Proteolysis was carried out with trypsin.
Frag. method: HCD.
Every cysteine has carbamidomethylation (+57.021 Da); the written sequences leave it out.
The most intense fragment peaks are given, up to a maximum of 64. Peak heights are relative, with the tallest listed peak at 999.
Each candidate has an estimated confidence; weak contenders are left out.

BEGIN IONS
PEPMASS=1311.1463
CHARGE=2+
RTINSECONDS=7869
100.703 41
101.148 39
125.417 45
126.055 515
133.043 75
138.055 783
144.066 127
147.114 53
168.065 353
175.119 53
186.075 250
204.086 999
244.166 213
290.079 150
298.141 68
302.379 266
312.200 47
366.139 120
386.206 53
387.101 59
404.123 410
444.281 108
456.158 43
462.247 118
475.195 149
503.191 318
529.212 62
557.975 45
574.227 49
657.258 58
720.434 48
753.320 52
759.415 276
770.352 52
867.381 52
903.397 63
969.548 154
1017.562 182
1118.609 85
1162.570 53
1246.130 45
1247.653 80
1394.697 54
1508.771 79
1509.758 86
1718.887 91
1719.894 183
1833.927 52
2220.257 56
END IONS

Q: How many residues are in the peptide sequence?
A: A total of 23 residues.

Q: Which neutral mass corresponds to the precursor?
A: 2620.278 Da. Working: subtract the proton mass 1.00728 from the m/z, then multiply by 2.

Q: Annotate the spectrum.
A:
  147.114 y1 +K
  244.166 y2 +P
  444.281 y4 +SL
  720.434 y6 +YI
  1017.562 y9 +PEA
  1118.609 y10 +T
  1247.653 y11 +E
  1394.697 y12 +F
  1508.771 y13 +N
  1718.887 y15 +PI
  1833.927 y16 +D
  290.079 b2 +CE
  404.123 b3 +N
  503.191 b4 +V
  574.227 b5 +A
  903.397 b8 +TLD
  387.101 b3-17
  657.258 b6-18
  770.352 b7-18
  133.043 a1
  475.195 a4
  298.141 int. PEA
  386.206 int. NVAT
  1509.758 y13 M+1
  1719.894 y15 M+1

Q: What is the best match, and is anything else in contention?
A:
1. CENVATLDPINFETPEAYISLPK 0.99

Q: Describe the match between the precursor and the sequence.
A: Referenced to the computed m/z of 1311.1438, the error is +1.9 ppm.